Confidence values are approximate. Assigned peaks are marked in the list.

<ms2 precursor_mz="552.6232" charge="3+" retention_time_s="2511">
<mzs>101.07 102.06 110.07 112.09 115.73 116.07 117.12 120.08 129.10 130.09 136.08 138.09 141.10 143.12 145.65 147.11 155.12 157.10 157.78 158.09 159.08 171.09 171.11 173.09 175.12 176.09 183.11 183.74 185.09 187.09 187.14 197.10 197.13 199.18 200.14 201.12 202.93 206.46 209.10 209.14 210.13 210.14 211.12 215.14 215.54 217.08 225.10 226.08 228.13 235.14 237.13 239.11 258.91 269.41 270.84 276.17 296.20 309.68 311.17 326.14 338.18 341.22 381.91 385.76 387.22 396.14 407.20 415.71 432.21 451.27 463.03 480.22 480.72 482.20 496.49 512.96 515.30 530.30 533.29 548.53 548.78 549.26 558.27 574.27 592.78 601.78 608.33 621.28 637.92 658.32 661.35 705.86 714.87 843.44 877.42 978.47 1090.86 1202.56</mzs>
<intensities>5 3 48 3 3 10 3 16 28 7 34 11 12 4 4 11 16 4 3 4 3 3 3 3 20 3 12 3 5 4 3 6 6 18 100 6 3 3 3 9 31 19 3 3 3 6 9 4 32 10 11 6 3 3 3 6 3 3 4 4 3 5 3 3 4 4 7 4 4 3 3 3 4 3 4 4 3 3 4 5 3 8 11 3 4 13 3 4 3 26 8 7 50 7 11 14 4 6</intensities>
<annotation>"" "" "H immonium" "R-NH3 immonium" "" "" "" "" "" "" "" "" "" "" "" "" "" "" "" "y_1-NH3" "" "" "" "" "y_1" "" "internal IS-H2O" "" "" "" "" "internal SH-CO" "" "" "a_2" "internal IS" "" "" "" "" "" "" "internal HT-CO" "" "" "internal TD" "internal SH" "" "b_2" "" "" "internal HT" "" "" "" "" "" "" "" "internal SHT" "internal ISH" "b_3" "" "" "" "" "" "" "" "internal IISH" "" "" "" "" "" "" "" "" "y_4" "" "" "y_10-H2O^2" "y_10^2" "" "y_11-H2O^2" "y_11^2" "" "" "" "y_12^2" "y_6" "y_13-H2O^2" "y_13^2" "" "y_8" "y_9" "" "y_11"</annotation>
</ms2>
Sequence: NIIISHTTDGANMLR, 0.99
Elemental formula: C69H118N22O23S
Monoisotopic mass: 1654.8461 Da
Error: +1.0 ppm
Share of listed intensity explained: 49%
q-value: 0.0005
Species: Bacillus subtilis
Order taken from the database: N1-I2, T8-D9, G10-A11, N12-L14

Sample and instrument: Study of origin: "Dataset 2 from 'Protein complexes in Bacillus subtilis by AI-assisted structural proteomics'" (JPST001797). The material is from Bacillus subtilis subsp. subtilis str. 168. The digestion used trypsin. Mass spectrometer: Q Exactive HF.